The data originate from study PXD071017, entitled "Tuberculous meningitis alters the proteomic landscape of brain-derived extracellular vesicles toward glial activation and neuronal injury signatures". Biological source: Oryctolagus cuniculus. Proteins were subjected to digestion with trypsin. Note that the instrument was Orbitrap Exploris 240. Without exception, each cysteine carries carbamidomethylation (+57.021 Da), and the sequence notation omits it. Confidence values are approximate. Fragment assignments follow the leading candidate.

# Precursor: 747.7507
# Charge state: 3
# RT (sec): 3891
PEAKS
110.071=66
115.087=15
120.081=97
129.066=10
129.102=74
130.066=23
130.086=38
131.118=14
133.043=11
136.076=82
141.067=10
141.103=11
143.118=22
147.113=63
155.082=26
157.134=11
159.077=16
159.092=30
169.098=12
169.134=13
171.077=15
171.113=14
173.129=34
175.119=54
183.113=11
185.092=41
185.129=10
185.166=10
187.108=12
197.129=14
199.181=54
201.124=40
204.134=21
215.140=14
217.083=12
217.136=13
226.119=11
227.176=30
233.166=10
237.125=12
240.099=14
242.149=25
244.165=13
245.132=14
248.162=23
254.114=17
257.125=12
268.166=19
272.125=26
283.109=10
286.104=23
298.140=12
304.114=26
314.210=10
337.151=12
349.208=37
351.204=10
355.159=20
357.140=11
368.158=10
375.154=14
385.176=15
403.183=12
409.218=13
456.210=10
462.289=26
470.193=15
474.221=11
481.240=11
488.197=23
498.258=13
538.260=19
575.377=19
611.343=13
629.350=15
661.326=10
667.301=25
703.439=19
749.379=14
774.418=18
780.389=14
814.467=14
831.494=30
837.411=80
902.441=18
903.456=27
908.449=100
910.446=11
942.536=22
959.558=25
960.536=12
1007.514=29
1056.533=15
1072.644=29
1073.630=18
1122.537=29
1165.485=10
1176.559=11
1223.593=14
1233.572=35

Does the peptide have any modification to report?
Modifications to report: none.

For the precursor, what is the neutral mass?
Subtract 1.00728 from the m/z and multiply the result by 3: 2240.230 Da.

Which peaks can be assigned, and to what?
147.113	y1
248.162	y2
349.208	y3
462.289	y4
575.377	y5
703.439	y6
831.494	y7
959.558	y8
1072.644	y9
227.176	b2
314.210	b3
629.350	b6
902.441	b9
1056.533	b11
129.102	y1-H2O
130.086	y1-NH3
814.467	y7-NH3
942.536	y8-NH3
611.343	b6-H2O
199.181	a2
268.166	internal PGI
286.104	internal SDT-H2O
304.114	internal SDT
357.140	internal SDPG
403.183	internal SDTV

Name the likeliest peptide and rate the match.
* LLSDTVASDPGILQQQLLTTK [very high]

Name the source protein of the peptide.
Actin cross-linking family 7 (MACF1, A0A5F9DUI0), residues 4047 to 4067.

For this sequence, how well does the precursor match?
Calculated m/z 747.7494 implies an error of +1.7 ppm.

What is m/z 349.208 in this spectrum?
The peak at m/z 349.208 is the ion y3, which here means the last 3 residues (TTK), charge 1+.